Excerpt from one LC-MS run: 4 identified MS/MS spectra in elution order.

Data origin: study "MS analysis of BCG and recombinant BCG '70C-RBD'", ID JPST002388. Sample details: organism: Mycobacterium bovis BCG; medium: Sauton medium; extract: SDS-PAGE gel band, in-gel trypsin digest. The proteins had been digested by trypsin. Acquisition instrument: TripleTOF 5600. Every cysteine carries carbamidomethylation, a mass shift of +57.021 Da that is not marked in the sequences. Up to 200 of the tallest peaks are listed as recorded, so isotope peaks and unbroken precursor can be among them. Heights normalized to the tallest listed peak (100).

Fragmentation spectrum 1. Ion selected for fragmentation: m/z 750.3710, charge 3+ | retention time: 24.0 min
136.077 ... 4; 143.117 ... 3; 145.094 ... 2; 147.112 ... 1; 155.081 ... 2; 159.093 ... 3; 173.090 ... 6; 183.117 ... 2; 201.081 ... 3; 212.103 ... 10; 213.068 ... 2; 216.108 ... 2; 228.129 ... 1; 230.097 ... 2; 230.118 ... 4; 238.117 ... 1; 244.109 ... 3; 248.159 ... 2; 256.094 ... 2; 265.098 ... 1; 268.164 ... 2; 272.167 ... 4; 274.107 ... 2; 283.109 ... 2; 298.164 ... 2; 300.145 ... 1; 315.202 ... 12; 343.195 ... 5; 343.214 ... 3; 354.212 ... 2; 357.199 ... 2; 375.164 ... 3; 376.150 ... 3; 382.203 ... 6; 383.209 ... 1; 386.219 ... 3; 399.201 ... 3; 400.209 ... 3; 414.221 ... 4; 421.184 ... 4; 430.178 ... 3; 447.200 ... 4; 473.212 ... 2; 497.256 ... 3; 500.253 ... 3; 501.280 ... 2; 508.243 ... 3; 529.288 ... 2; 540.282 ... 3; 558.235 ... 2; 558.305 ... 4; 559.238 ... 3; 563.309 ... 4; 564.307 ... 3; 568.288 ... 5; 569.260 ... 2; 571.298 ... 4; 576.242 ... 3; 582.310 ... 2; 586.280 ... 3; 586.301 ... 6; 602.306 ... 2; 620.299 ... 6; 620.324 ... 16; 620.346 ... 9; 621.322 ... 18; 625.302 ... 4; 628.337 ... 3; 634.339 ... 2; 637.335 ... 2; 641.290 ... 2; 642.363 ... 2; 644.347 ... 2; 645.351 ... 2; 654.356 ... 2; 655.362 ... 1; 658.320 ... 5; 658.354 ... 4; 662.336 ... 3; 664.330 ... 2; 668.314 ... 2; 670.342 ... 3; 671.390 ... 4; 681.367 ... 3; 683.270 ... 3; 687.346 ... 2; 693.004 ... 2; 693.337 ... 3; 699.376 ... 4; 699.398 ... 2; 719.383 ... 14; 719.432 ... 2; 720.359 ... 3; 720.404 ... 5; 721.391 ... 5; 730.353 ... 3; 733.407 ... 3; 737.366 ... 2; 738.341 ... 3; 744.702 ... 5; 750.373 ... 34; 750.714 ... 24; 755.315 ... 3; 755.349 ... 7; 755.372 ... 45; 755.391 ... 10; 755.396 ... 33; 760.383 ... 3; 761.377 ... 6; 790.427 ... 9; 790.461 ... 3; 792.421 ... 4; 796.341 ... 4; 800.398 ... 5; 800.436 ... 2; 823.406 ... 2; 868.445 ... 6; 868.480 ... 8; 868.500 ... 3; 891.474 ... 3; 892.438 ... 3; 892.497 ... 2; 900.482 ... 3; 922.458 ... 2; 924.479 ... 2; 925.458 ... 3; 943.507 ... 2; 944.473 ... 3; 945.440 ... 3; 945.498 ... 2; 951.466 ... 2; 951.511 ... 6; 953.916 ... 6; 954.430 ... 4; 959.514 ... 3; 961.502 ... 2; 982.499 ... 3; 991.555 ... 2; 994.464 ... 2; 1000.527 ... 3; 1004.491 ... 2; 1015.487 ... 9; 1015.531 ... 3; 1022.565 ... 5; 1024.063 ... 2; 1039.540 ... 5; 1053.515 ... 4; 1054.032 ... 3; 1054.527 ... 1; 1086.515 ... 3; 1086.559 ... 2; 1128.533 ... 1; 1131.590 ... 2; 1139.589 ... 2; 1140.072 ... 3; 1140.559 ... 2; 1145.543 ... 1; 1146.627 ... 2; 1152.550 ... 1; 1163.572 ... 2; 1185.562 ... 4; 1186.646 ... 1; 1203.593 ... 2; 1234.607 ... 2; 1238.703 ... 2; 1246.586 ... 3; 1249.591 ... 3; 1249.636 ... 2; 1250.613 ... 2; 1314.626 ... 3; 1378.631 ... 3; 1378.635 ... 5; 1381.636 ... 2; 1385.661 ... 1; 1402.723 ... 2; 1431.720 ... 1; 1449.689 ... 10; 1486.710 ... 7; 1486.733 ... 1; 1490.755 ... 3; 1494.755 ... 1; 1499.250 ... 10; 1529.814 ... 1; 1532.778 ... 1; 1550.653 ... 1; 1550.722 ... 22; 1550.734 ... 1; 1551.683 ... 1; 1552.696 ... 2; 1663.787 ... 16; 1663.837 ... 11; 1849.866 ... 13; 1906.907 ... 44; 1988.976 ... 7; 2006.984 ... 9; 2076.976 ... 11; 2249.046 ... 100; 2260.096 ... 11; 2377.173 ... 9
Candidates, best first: {"ATGLGWLTAEYAM[Oxidation]LPSATHSR": 0.99}
Modified residues: oxidation on M13; Elemental formula: C99H153N27O31S; Calculated monoisotopic mass: 2248.0947 Da; Bonds covered: 18 of 20; Order not fixed by the main ion series: A1-T2, S20-R21
Marked peaks: 399.201 (y3), 500.253 (y4), 571.298 (y5), 658.320 (y6), 755.372 (y7), 868.480 (y8), 1015.487 (y9), 508.243 (y9^2), 1086.515 (y10), 1249.591 (y11), 625.302 (y11^2), 1378.635 (y12), 1449.689 (y13), 1550.722 (y14), 1663.787 (y15), 1849.866 (y16), 925.458 (y16^2), 1906.907 (y17), 953.916 (y17^2), 2076.976 (y19), 693.004 (y19^3), 173.090 (b2), 230.118 (b3), 343.195 (b4), 400.209 (b5), 586.301 (b6), 699.376 (b7), 800.436 (b8), 1000.527 (b10), 1163.572 (b11), 1234.607 (b12), 1381.636 (b13), 1494.755 (b14), 994.464 (b19^2), 641.290 (y6-NH3), 737.366 (y7-H2O), 738.341 (y7-NH3), 1314.626 (y12-CH4SO), 1385.661 (y13-CH4SO), 1486.710 (y14-CH4SO), 823.406 (y15-H2O^2), 945.440 (y17-NH3^2), 155.081 (b2-H2O), 212.103 (b3-H2O), 382.203 (b5-H2O), 568.288 (b6-H2O), 681.367 (b7-H2O), 982.499 (b10-H2O), 1145.543 (b11-H2O), 145.094 (a2), 315.202 (a4), 558.305 (a6), 671.390 (a7), 744.702 (parent-NH3^3), 750.373 (parent^3), 228.129 (internal-GLG), 136.077 (imm Y), 159.093 (imm W), 383.209 (b5-H2O+i), 693.337 (y19^3+i), 750.714 (parent^3+i), 954.430 (y17^2+i), 1250.613 (y11+i)

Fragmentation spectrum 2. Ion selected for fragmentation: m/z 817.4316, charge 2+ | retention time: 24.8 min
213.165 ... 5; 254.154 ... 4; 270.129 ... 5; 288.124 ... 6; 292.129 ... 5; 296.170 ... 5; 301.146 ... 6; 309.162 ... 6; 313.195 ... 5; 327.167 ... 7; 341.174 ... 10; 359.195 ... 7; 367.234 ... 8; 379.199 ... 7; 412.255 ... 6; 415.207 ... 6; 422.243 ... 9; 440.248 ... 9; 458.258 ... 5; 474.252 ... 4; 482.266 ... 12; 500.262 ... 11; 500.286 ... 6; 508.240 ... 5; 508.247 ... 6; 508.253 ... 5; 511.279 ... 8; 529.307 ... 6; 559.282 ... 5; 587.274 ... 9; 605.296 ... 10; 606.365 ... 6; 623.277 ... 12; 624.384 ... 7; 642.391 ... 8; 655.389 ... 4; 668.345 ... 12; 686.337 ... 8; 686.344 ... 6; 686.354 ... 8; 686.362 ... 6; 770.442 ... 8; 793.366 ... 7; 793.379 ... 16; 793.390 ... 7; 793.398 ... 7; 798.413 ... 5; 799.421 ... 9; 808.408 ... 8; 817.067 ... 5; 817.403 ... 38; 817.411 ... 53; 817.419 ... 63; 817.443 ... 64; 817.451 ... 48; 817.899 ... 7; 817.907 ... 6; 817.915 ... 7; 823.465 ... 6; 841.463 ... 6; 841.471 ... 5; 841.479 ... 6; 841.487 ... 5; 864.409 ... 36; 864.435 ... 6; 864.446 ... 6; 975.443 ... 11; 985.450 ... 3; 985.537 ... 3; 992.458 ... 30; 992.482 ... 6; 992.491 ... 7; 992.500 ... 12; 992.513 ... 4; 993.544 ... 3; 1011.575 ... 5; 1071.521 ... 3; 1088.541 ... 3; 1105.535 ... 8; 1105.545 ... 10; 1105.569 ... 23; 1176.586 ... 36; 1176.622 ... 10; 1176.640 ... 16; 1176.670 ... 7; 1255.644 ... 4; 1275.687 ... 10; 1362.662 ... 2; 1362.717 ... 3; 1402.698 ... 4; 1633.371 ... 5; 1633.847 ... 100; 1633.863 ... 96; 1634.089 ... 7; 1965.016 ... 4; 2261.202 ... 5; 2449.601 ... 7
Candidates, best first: {"ASLSVALQAGLDEFGR": 0.99}
Modified residues: none; Elemental formula: C71H116N20O24; Calculated monoisotopic mass: 1632.8471 Da; Bonds covered: 11 of 15; Order not fixed by the main ion series: A1-L3, G10-L11, G15-R16
Marked peaks: 379.199 (y3), 508.253 (y4), 623.277 (y5), 793.379 (y7), 864.409 (y8), 992.482 (y9), 1105.569 (y10), 1176.586 (y11), 1275.687 (y12), 1362.717 (y13), 359.195 (b4), 458.258 (b5), 529.307 (b6), 642.391 (b7), 770.442 (b8), 841.479 (b9), 1011.575 (b11), 1255.644 (b13), 1402.698 (b14), 975.443 (y9-NH3), 1088.541 (y10-NH3), 254.154 (b3-H2O), 341.174 (b4-H2O), 440.248 (b5-H2O), 511.279 (b6-H2O), 624.384 (b7-H2O), 823.465 (b9-H2O), 993.544 (b11-H2O), 808.408 (parent-H2O^2), 817.443 (parent^2), 1633.863 (parent), 412.255 (internal-VALQ)

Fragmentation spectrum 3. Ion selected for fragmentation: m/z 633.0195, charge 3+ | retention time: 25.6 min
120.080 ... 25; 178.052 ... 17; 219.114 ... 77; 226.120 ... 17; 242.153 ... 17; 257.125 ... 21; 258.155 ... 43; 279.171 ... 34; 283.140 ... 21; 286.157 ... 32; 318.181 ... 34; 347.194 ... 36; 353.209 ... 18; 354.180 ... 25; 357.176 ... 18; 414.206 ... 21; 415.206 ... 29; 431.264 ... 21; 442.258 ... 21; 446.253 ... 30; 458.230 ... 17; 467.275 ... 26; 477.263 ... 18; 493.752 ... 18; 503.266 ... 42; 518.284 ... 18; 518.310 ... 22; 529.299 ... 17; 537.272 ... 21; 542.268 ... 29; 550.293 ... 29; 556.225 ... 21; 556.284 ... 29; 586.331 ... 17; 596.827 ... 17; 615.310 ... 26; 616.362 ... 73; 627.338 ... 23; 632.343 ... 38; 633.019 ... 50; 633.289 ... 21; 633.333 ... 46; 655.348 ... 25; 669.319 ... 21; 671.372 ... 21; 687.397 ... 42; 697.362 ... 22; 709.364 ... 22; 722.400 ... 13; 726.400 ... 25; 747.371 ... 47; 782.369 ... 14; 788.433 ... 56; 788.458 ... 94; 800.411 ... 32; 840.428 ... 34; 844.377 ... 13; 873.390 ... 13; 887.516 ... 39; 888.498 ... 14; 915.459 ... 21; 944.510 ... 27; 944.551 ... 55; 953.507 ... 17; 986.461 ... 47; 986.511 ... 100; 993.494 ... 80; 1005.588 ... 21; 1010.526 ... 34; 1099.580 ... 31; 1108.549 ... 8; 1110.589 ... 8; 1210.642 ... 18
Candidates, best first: {"VWQQLANLGVTALGVAEK": 0.99}
Modified residues: none; Elemental formula: C86H141N23O25; Calculated monoisotopic mass: 1896.0469 Da; Bonds covered: 14 of 17; Order not fixed by the main ion series: V1-W2, A16-K18
Marked peaks: 347.194 (y3), 446.253 (y4), 503.266 (y5), 616.362 (y6), 687.397 (y7), 788.458 (y8), 887.516 (y9), 944.551 (y10), 529.299 (y11^2), 586.331 (y12^2), 286.157 (b2), 414.206 (b3), 542.268 (b4), 655.348 (b5), 726.400 (b6), 840.428 (b7), 953.507 (b8), 1010.526 (b9), 1210.642 (b11), 709.364 (b6-NH3), 993.494 (b9-NH3), 258.155 (a2), 627.338 (parent-NH3^3), 633.019 (parent^3), 257.125 (internal-QQ), 357.176 (internal-GVAE), 556.284 (internal-WQQL)

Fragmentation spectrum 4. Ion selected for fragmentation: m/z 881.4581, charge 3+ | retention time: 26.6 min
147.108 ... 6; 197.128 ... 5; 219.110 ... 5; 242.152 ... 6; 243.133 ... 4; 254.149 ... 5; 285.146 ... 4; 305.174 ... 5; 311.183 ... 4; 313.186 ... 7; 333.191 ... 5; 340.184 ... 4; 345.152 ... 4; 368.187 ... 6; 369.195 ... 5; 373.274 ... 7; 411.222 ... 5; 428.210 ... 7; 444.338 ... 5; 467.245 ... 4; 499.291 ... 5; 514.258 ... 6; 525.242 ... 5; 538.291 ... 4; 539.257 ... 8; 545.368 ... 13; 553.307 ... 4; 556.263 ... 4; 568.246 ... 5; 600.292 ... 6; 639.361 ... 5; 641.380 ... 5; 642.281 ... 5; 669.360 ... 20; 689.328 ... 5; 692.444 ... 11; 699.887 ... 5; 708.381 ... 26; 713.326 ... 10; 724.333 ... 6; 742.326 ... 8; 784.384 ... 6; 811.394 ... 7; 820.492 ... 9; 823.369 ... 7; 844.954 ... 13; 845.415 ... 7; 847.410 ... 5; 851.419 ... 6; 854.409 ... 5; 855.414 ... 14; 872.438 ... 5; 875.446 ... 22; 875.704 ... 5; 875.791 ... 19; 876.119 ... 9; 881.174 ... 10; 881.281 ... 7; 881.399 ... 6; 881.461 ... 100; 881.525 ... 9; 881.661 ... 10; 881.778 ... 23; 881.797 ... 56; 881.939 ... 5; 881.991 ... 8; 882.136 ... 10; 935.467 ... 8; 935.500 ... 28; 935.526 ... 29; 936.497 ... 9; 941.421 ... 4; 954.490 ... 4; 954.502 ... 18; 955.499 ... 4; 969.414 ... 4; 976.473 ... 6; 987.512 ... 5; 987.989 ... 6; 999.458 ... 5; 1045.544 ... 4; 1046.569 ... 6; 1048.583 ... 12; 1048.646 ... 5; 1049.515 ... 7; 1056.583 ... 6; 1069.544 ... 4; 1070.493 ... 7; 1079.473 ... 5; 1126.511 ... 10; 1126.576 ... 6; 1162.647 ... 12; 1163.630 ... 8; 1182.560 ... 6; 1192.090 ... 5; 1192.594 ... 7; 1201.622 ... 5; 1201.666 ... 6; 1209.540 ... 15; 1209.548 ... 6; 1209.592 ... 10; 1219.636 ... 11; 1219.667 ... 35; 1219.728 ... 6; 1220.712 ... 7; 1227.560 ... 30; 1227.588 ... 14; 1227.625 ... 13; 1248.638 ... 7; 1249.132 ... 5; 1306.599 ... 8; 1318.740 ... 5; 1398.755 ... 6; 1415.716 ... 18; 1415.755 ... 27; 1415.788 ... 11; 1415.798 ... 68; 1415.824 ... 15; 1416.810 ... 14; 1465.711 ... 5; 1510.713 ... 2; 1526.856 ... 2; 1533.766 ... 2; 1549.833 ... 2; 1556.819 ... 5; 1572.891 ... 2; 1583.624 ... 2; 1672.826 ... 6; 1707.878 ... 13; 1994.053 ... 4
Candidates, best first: {"LQAGDAIDAVDGTPVGNLDQFTALLK": 0.99}
Modified residues: none; Elemental formula: C116H188N30O40; Calculated monoisotopic mass: 2641.3599 Da; Bonds covered: 20 of 25; Order not fixed by the main ion series: L1-Q2, G4-A6, T22-A23
Marked peaks: 147.108 (y1), 373.274 (y3), 545.368 (y5), 692.444 (y6), 820.492 (y7), 935.526 (y8), 1048.583 (y9), 1162.647 (y10), 1219.667 (y11), 1318.740 (y12), 1415.788 (y13), 708.381 (y13^2), 844.954 (y16^2), 987.512 (y19^2), 242.152 (b2), 313.186 (b3), 556.263 (b6), 669.360 (b7), 784.384 (b8), 855.414 (b9), 954.502 (b10), 1069.544 (b11), 1126.511 (b12), 1227.588 (b13), 1707.878 (b18), 1201.666 (y11-H2O), 1398.755 (y13-NH3), 699.887 (y13-NH3^2), 1556.819 (y15-NH3), 1192.090 (y24-H2O^2), 539.257 (b6-NH3), 1209.592 (b13-H2O), 1306.599 (b14-H2O), 875.446 (parent-H2O^3), 881.461 (parent^3), 197.128 (internal-PV), 254.149 (internal-PVG), 368.187 (internal-PVGN), 875.791 (parent-H2O^3+i), 876.119 (parent-H2O^3+2i), 955.499 (b10+i), 1192.594 (y24-H2O^2+i), 1416.810 (y13+i)